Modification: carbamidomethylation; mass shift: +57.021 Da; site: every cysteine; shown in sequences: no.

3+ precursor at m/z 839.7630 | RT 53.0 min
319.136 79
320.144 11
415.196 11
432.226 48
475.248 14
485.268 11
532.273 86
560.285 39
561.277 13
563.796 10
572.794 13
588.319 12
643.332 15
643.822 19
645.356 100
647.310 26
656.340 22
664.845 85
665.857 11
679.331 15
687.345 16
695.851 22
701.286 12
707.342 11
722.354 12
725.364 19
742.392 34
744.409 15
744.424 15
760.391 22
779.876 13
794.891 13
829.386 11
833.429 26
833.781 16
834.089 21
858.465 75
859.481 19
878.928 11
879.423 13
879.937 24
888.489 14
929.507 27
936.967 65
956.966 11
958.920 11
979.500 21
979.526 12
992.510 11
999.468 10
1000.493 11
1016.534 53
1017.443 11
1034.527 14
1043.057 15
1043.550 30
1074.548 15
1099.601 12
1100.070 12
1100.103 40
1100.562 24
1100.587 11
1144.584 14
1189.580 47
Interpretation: none found
Precursor neutral mass: 2516.267 Da

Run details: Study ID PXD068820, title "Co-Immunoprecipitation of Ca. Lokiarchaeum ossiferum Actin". Origin (species): Candidatus Lokiarchaeum ossiferum. Recorded for this sample: material: formaldehyde-crosslinked cell lysate; treatment: anti-Lokiactin antibody pull-down; extract: immunoprecipitation, on-bead digest. Proteolysis was carried out with trypsin. Measured on timsTOF HT.